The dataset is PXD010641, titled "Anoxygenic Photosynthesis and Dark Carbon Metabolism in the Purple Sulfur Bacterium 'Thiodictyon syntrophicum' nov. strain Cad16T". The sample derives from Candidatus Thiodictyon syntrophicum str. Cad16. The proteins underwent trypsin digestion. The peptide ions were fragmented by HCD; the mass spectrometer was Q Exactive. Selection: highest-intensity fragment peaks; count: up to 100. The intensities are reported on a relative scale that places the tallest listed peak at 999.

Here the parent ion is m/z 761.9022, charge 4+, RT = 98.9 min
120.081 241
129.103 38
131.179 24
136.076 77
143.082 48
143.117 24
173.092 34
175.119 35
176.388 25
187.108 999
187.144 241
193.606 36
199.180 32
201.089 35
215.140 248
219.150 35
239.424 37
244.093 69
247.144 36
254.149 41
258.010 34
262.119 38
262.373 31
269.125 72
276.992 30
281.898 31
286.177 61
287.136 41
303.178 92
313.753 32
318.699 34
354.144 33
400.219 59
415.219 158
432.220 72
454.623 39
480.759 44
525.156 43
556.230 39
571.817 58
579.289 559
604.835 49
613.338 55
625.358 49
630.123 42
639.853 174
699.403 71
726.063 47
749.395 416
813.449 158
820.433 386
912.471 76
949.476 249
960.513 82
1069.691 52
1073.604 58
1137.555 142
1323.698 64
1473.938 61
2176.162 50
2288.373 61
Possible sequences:
1. TLAEPIGTELVTALLAADQSTEAGIFEQR | fairly confident, 90%
Elemental formula: C133H218N34O47 | From protein: Pyruvate-flavodoxin oxidoreductase (THSYN_04340, A0A2K8U3Z8) | Organism: Candidatus Thiodictyon | Precursor neutral mass: 3043.580 Da
Fragment ions: y1 at 175.119; y2 at 303.178; y3 at 432.220; y4 at 579.289; y6 at 749.395; y7 at 820.433; y8 at 949.476; y10 at 1137.555; b2 at 215.140; b3 at 286.177; b4 at 415.219; b6 at 625.358; b9 at 912.471; a2 at 187.144; int. AA at 143.082; int. TA at 173.092; int. AE at 201.089; int. DQ at 244.093; imm F at 120.081